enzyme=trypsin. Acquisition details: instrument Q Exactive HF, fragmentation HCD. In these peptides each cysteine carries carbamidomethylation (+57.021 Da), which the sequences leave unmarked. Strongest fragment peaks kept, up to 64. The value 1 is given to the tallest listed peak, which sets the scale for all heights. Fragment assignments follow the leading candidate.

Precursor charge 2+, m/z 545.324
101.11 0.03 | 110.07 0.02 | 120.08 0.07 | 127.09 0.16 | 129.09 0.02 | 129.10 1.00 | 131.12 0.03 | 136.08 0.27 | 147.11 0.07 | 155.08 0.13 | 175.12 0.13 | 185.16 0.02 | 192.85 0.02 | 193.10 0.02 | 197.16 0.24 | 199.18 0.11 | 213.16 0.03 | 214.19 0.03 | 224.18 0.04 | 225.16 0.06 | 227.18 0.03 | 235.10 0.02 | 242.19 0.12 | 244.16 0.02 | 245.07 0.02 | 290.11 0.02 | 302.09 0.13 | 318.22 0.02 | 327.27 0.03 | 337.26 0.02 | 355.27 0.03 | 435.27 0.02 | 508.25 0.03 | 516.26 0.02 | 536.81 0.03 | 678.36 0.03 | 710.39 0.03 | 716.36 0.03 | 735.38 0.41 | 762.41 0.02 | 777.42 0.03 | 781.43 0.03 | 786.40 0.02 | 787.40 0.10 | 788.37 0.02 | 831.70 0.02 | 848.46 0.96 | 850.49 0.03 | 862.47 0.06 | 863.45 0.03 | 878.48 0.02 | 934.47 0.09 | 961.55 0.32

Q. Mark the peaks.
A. y1+ +R (175.12) | y3+ +FI (435.27) | y5+ +NE (678.36) | y6+ +G (735.38) | y7+ +I (848.46) | y8+ +I (961.55) | b2+ +KI (242.19) | b3+ +I (355.27) | b2-H2O+ (224.18) | b2-NH3+ (225.16) | b3-H2O+ (337.26) | a1+ (101.11) | a2+ (214.19) | a3+ (327.27) | p-NH3++ (536.81) | II-CO internal (199.18) | II internal (227.18) | imm. F (120.08)

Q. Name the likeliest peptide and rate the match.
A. {"KIIGNEFIR": 0.99}